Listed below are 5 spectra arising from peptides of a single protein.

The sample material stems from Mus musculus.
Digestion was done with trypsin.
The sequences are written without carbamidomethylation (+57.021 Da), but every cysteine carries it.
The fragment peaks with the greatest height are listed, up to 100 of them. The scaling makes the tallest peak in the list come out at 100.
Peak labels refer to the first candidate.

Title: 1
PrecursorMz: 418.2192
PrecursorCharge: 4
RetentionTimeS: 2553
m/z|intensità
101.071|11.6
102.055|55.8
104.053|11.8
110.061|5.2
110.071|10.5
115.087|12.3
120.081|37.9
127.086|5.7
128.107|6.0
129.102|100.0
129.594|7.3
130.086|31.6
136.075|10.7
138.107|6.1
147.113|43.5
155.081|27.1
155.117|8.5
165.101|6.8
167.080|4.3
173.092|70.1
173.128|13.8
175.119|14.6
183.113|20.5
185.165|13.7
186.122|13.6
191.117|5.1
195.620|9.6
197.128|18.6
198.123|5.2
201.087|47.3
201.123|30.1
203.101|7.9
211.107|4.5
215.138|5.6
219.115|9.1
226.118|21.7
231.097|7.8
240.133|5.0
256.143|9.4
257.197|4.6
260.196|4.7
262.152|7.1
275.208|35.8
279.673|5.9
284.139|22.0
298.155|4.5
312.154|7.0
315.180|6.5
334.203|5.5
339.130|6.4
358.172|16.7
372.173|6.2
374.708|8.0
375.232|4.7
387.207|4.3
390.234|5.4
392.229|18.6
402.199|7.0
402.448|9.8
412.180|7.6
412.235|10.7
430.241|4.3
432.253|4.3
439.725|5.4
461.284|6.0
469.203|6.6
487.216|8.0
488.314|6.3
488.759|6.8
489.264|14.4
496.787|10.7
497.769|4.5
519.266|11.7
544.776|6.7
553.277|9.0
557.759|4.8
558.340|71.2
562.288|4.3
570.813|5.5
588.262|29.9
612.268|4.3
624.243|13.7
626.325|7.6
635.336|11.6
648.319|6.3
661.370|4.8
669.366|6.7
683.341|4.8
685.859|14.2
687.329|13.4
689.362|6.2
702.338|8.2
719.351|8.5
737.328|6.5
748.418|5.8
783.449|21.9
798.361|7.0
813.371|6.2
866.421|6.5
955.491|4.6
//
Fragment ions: 147.11 [y1 +K] | 275.21 [y2 +K] | 138.11 [y2²⁺] | 461.28 [y3 +W] | 558.34 [y4 +P] | 279.67 [y4²⁺] | 783.45 [y6 +PQ] | 392.23 [y6²⁺] | 955.49 [y8 +GD] | 570.81 [y10²⁺ +GK] | 635.34 [y11²⁺ +E] | 685.86 [y12²⁺ +T] | 201.09 [b2 +AE] | 129.10 [y1-H2O] | 130.09 [y1-NH3] | 257.20 [y2-H2O] | 129.59 [y2-NH3²⁺] | 669.37 [y5-NH3] | 626.33 [y11-H2O²⁺] | 173.09 [a2] | 358.17 [internal-GKGD] | 412.24 [internal-PWK] | 101.07 [immonium Q] | 102.06 [immonium E]
Interpretation: AEVTEGKGDPQPWKK, very high, 99%

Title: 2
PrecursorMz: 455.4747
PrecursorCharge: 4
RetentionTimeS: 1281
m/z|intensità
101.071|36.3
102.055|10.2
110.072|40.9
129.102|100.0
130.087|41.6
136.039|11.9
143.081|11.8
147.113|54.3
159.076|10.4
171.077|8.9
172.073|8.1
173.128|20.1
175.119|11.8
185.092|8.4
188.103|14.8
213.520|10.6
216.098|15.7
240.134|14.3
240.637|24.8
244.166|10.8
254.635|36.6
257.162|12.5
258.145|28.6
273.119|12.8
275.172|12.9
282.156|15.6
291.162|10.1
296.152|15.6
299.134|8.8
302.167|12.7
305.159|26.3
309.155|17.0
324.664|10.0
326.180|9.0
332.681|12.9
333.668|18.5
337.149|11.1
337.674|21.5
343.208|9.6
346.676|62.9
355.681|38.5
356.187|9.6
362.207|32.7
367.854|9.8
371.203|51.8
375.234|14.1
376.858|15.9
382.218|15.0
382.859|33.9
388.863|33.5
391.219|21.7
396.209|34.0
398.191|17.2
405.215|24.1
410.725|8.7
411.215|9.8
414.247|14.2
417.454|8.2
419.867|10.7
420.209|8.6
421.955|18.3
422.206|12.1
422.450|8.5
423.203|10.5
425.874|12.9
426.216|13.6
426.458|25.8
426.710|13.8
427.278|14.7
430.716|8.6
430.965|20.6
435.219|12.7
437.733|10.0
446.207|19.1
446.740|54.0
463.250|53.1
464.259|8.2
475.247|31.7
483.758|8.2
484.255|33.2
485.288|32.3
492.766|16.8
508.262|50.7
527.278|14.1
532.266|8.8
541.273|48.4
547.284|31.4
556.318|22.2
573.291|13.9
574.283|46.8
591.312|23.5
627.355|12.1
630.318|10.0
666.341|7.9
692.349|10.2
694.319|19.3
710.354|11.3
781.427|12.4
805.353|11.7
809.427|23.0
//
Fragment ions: 147.11 [y1 +K] | 275.17 [y2 +Q] | 362.21 [y3 +S] | 463.25 [y4 +T] | 591.31 [y5 +Q] | 371.20 [b3 +RVD] | 508.26 [b4 +H] | 254.64 [b4²⁺] | 305.16 [b5²⁺ +T] | 710.35 [b6 +T] | 355.68 [b6²⁺] | 809.43 [b7 +V] | 405.22 [b7²⁺] | 484.26 [b9²⁺ +TG] | 541.27 [b10²⁺ +N] | 129.10 [y1-H2O] | 130.09 [y1-NH3] | 257.16 [y2-H2O] | 258.15 [y2-NH3] | 573.29 [y5-H2O] | 574.28 [y5-NH3] | 446.21 [y8-H2O²⁺] | 296.15 [b5-H2O²⁺] | 692.35 [b6-H2O] | 346.68 [b6-H2O²⁺] | 396.21 [b7-H2O²⁺] | 446.74 [b8-H2O²⁺] | 475.25 [b9-H2O²⁺] | 532.27 [b10-H2O²⁺] | 343.21 [a3] | 781.43 [a7] | 159.08 [internal-TG] | 172.07 [internal-GN] | 188.10 [internal-SQ-CO] | 216.10 [internal-SQ] | 273.12 [internal-TGN] | 101.07 [immonium Q] | 110.07 [immonium H]
Interpretation: RVDHTTVTGNM(+15.99)QTSQK, very high, 99%

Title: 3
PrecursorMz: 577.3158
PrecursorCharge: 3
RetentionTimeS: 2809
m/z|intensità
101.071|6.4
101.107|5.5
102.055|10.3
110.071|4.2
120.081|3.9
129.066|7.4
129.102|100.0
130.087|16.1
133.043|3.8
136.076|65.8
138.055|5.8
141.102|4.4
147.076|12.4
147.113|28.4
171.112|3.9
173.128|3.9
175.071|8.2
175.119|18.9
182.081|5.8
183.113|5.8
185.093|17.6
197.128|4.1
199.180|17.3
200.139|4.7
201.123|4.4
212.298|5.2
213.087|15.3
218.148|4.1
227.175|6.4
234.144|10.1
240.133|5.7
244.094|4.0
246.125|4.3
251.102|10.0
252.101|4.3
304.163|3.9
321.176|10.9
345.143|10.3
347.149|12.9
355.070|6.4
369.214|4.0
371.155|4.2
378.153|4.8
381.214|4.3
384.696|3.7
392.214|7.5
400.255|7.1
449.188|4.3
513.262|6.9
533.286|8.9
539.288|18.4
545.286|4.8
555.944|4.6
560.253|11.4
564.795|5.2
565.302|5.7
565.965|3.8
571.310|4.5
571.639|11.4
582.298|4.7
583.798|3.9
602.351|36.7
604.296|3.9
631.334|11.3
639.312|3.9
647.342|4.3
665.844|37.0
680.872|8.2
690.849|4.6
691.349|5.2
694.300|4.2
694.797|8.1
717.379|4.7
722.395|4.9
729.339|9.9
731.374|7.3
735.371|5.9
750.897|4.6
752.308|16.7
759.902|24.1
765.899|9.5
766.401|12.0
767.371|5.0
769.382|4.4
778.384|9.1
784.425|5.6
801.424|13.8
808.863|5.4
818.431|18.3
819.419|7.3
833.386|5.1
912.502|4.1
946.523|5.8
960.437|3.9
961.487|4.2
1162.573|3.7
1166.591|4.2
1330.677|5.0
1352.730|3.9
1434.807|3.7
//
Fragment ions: 147.11 [y1 +K] | 234.14 [y2 +S] | 321.18 [y3 +S] | 392.21 [y4 +A] | 602.35 [y6 +PL] | 717.38 [y7 +D] | 818.43 [y8 +T] | 946.52 [y9 +K] | 1162.57 [y11 +SE] | 1330.68 [y13 +PA] | 665.84 [y13²⁺] | 722.40 [y14²⁺ +L] | 765.90 [y15²⁺ +S] | 801.42 [y16²⁺ +A] | 200.14 [b2 +KA] | 400.26 [b4 +SL] | 784.43 [b8] | 912.50 [b9 +K] | 564.80 [b11²⁺ +TD] | 129.10 [y1-H2O] | 130.09 [y1-NH3] | 183.11 [b2-NH3] | 766.40 [b8-H2O] | 101.11 [a1] | 571.31 [precursor-H2O³⁺] | 571.64 [precursor-NH3³⁺] | 369.21 [internal-ASLP] | 102.06 [immonium E]
Interpretation: KASLPASEKTDPLASSK, very high, 99%

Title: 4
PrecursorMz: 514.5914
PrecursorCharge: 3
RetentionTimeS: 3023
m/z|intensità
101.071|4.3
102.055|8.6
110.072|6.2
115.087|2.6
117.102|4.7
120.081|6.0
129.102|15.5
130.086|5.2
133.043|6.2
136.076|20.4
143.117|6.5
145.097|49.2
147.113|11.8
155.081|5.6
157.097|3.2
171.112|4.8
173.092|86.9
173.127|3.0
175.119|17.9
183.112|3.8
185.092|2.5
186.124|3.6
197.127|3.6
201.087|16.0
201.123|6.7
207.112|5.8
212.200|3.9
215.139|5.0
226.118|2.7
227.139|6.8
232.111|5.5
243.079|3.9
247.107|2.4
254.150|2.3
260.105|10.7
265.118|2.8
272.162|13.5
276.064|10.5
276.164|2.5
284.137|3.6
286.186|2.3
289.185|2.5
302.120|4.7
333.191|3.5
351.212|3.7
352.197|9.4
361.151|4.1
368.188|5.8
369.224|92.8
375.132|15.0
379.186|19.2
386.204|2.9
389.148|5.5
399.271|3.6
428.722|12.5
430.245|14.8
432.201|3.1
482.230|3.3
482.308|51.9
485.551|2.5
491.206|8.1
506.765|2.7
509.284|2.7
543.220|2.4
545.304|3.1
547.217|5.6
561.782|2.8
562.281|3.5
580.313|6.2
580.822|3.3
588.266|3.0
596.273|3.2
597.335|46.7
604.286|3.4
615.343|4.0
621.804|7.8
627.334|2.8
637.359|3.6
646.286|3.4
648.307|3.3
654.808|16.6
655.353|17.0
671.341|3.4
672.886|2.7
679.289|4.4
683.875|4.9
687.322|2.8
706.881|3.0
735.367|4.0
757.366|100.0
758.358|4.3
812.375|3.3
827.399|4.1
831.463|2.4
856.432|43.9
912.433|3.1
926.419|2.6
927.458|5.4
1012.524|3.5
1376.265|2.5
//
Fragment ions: 147.11 [y1 +K] | 333.19 [y2 +W] | 430.25 [y3 +P] | 655.35 [y5 +PQ] | 827.40 [y7 +GD] | 1012.52 [y9 +GK] | 506.77 [y9²⁺] | 621.80 [y11²⁺ +TE] | 671.34 [y12²⁺ +V] | 201.09 [b2 +AE] | 129.10 [y1-H2O] | 130.09 [y1-NH3] | 207.11 [y3-NH3²⁺] | 562.28 [y10-H2O²⁺] | 173.09 [a2] | 272.16 [a3] | 101.07 [immonium Q] | 102.06 [immonium E]
Interpretation: AEVTEGKGDPQPWK, very high, 99%
Probable co-eluting peptide: TAVCDIPPR, 2+, precursor 514.76. Ions: 175.12 [y1] | 369.22 [y3] | 482.31 [y4] | 547.22 [b5] | 597.34 [y5] | 757.37 [y6] | 856.43 [y7]

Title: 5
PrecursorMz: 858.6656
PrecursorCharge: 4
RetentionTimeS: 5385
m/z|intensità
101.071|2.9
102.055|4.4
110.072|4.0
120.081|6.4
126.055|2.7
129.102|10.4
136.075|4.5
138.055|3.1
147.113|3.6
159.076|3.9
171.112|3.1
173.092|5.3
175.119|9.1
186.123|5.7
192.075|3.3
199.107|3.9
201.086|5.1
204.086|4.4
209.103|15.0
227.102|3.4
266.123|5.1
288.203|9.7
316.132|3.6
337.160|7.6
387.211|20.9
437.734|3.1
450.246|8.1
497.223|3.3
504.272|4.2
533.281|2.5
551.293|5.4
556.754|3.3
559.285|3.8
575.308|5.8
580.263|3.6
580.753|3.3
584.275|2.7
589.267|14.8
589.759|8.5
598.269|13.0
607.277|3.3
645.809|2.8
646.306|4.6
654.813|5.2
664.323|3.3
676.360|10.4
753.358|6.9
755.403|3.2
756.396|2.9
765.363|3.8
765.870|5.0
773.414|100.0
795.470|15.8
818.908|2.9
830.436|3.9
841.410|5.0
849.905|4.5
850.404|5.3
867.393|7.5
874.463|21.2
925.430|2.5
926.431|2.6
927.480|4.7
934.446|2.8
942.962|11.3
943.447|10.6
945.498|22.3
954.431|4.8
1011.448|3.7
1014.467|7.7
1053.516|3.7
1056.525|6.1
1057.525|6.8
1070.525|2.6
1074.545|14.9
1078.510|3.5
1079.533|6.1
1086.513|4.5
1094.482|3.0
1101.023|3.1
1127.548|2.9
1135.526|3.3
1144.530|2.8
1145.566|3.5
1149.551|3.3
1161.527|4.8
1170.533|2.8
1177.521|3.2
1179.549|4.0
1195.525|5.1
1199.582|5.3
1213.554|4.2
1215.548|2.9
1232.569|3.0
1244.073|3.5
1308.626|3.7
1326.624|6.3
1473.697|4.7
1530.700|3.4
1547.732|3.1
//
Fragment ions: 175.12 [y1 +R] | 288.20 [y2 +I] | 504.27 [y4 +SE] | 575.31 [y5 +A] | 676.36 [y6 +T] | 773.41 [y7 +P] | 387.21 [y7²⁺] | 874.46 [y8 +T] | 437.73 [y8²⁺] | 945.50 [y9 +A] | 1074.55 [y10 +E] | 1145.57 [y11 +A] | 1547.73 [y15] | 1053.52 [y20²⁺] | 209.10 [b2 +AH] | 266.12 [b3 +G] | 337.16 [b4 +A] | 450.25 [b5 +L] | 551.29 [b6 +T] | 753.36 [b8 +SD] | 867.39 [b9 +N] | 954.43 [b10 +S] | 1011.45 [b11 +G] | 556.75 [b12²⁺ +T] | 1213.55 [b13 +T] | 607.28 [b13²⁺] | 1326.62 [b14 +L] | 1473.70 [b15 +F] | 1530.70 [b16 +G] | 765.87 [b16²⁺] | 942.96 [b19²⁺ +KPE] | 1179.55 [b24²⁺] | 1244.07 [b25²⁺ +E] | 1086.51 [b33³⁺] | 755.40 [y7-H2O] | 756.40 [y7-NH3] | 927.48 [y9-H2O] | 1056.53 [y10-H2O] | 1057.53 [y10-NH3] | 765.36 [y15-H2O²⁺] | 533.28 [b6-H2O] | 497.22 [b11-H2O²⁺] | 1094.48 [b12-H2O] | 1195.53 [b13-H2O] | 598.27 [b13-H2O²⁺] | 1308.63 [b14-H2O] | 654.81 [b14-H2O²⁺] | 934.45 [b19-NH3²⁺] | 1135.53 [b23-NH3²⁺] | 1170.53 [b24-H2O²⁺] | 926.43 [a10] | 159.08 [internal-GT] | 171.11 [internal-TP-CO] | 173.09 [internal-AT] | 186.12 [internal-GK] | 199.11 [internal-TP] | 201.09 [internal-AE] | 227.10 [internal-PE] | 316.13 [internal-PMS] | 102.06 [immonium E] | 110.07 [immonium H] | 120.08 [immonium F]
Interpretation: AHGALTSDNSGTTLFGKPEPMSSAEATPTASEIR, very high, 99%

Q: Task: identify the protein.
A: G protein-regulated inducer of neurite outgrowth 1 (Gprin1, Q3UNH4).

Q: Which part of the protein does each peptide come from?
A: AHGALTSDNSGTTLFGKPEPMSSAEATPTASEIR (65-98), RVDHTTVTGNMQTSQK (404-419), AEVTEGKGDPQPWK (452-465), AEVTEGKGDPQPWKK (452-466), KASLPASEKTDPLASSK (466-482).

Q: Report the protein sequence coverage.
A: covered=81; length=932 residues; coverage=9%